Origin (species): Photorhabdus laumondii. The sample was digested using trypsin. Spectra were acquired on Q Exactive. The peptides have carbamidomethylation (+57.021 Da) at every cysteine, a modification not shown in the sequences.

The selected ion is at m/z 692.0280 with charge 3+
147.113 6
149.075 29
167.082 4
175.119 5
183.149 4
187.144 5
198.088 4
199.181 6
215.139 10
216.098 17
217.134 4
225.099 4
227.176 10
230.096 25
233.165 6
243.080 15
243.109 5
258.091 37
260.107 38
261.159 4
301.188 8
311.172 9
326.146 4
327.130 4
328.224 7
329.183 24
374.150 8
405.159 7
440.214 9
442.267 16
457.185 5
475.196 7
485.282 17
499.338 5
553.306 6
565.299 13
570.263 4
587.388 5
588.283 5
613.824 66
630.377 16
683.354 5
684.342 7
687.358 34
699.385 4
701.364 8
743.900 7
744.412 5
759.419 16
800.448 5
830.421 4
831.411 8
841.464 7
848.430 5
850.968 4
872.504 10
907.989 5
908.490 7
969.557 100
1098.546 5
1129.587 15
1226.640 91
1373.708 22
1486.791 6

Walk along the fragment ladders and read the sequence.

The neutral mass calculated from the precursor m/z 692.0280 and charge 3+ is 2073.062 Da.

y series (read from the C-terminus; start 19.018, water plus a proton):
y1 147.113: +128.095 = K
y? 499.338: +352.225 = unidentified residues
y? 630.377: +131.039 = M
y? 759.419: +129.042 = E
y? 872.504: +113.085 = L/I
y? 969.557: +97.053 = P
y? 1129.587: +160.030 = C(+57.02)
y? 1226.640: +97.053 = P
y? 1373.708: +147.068 = F
y? 1486.791: +113.083 = L/I
From the last y ion to the whole peptide (MH+): 587.28 = unidentified residues

b ladder (N-terminus first), start = proton (1.007):
b2 260.107: +259.100 = a gap that fits C(+57.02) + V, or M + Q (order open)
b3 374.150: +114.043 = N
b4 475.196: +101.046 = T
b5 588.283: +113.087 = L/I
b6 701.364: +113.081 = L/I
b7 848.430: +147.066 = F

Putting the steps together: [gap 259.100]NTLLFPCPLEM[gap 352.225]K. This is not a full sequence. Mass does not tell L from I, so L stands for either.

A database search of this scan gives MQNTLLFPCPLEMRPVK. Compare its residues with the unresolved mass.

The gap of 259.100 is MQ, calculated 259.099.
The gap of 352.225 is RPV, calculated 352.222.
Its calculated mass is 2073.057 Da, and the precursor gives 2073.062.

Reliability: confident, 99%
Ions assigned: 147.113 = y1; 187.144 = TL-CO internal; 198.088 = NT-H2O internal; 199.181 = LL-CO internal; 215.139 = TL internal; 216.098 = NT internal; 227.176 = LL internal; 230.096 = PC-CO internal; 233.165 = LF-CO internal; 243.080 = b2-NH3; 243.109 = QN internal; 258.091 = PC internal; 260.107 = b2; 261.159 = LF internal; 311.172 = NTL-H2O internal; 328.224 = TLL internal; 329.183 = NTL internal; 374.150 = b3; 405.159 = FPC internal; 442.267 = NTLL internal; 457.185 = b4-H2O; 475.196 = b4; 485.282 = y8 2+; 499.338 = y4; 565.299 = y9 2+; 588.283 = b5; 613.824 = y10 2+; 630.377 = y5; 683.354 = b6-H2O; 684.342 = b6-NH3; 687.358 = y11 2+; 701.364 = b6; 743.900 = y12 2+; 744.412 = y12 2+ 13C; 759.419 = y6; 800.448 = y13 2+; 830.421 = b7-H2O; 831.411 = b7-NH3; 848.430 = b7; 850.968 = y14 2+; 872.504 = y7; 907.989 = y15 2+; 908.490 = y15 2+ 13C; 969.557 = y8; 1129.587 = y9; 1226.640 = y10; 1373.708 = y11; 1486.791 = y12